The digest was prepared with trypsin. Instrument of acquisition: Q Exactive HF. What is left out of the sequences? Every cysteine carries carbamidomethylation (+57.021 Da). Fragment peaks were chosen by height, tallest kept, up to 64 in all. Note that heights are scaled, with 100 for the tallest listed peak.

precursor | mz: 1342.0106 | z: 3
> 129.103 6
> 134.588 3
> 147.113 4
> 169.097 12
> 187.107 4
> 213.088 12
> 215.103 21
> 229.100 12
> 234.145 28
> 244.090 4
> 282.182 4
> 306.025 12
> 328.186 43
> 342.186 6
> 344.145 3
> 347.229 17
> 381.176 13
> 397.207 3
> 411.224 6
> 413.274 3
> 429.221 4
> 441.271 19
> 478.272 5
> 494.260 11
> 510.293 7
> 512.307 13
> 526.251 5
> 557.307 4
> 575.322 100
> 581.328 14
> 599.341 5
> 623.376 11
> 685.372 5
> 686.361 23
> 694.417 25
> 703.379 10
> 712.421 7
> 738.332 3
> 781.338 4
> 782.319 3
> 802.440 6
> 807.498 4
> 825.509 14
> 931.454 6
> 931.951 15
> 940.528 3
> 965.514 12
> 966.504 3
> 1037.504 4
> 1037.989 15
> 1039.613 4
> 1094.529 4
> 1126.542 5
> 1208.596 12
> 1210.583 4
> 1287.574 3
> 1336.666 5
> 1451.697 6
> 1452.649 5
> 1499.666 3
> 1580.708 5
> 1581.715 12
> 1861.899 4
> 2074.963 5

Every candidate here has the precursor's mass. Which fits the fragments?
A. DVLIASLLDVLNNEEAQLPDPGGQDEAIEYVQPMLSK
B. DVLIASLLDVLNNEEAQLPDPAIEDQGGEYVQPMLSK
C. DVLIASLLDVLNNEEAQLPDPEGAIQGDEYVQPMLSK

DVLIASLLDVLNNEEAQLPDPAIEDQGGEYVQPMLSK, listed as B.

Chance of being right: 0.99
Peak identities: [(129.103, "y(1)-H2O"), (147.113, "y(1)"), (169.097, "internal PA"), (187.107, "a(2)"), (213.088, "internal PD"), (215.103, "b(2)"), (229.100, "internal PM"), (234.145, "y(2)"), (244.090, "internal NE"), (282.182, "internal PAI"), (328.186, "b(3)"), (342.186, "internal PML"), (347.229, "y(3)"), (381.176, "internal PDPA"), (397.207, "internal DPAI"), (411.224, "internal PAIE"), (413.274, "a(4)"), (441.271, "b(4)"), (478.272, "y(4)"), (494.260, "internal PDPAI"), (512.307, "b(5)"), (526.251, "internal PAIED"), (557.307, "y(5)-H2O"), (575.322, "y(5)"), (581.328, "b(6)-H2O"), (599.341, "b(6)"), (685.372, "y(6)-H2O"), (686.361, "y(6)-NH3"), (694.417, "b(7)-H2O"), (703.379, "y(6)"), (712.421, "b(7)"), (802.440, "y(7)"), (807.498, "b(8)-H2O"), (825.509, "b(8)"), (931.454, "y(17)^2"), (940.528, "b(9)"), (965.514, "y(8)"), (1037.504, "y(19)^2"), (1039.613, "b(10)"), (1208.596, "y(11)"), (1336.666, "y(12)"), (1451.697, "y(13)"), (1580.708, "y(14)"), (1861.899, "y(17)")]